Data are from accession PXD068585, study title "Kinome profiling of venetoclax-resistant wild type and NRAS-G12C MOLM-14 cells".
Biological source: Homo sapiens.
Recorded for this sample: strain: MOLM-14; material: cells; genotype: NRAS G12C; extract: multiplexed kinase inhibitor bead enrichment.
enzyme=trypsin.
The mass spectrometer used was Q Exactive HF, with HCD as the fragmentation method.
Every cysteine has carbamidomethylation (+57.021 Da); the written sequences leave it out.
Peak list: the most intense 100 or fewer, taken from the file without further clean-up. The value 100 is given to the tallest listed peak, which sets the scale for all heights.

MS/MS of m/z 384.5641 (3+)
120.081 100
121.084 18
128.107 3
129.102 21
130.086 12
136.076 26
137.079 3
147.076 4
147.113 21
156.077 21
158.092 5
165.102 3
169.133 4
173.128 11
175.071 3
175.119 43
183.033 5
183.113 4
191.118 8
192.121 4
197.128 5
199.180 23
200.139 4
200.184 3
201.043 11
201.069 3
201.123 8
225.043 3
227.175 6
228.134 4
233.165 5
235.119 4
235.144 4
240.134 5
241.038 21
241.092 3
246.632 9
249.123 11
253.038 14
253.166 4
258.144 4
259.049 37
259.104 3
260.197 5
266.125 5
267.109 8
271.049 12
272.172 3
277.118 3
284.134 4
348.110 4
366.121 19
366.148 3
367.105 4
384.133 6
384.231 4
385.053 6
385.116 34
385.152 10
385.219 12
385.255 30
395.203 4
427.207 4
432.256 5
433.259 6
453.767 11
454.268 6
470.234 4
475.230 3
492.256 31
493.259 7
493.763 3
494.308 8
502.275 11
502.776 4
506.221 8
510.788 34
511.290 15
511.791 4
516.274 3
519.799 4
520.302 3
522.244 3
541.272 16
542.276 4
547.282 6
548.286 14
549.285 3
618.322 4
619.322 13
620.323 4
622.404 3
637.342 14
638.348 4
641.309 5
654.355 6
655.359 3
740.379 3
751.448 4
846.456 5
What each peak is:
| m/z | ion |
|---|---|
| 147.113 | y1 |
| 260.197 | y2 |
| 494.308 | y4 |
| 622.404 | y5 |
| 751.448 | y6 |
| 519.799 | y9²⁺ |
| 201.123 | b2 |
| 129.102 | y1-H2O |
| 130.086 | y1-NH3 |
| 183.113 | b2-H2O |
| 173.128 | a2 |
| 520.302 | y9²⁺ iso1 |
Matches: {"LSSLEKPHLK": 0.90}
PTMs: none
Formula: C52H90N14O15
Error: -0.5 ppm
Matched intensity: 10%
Bond coverage: 7 of 9
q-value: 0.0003
Source protein: Serine/threonine-protein kinase ULK3 (ULK3, Q6PHR2)
Peptide ends: one end was not made by the enzyme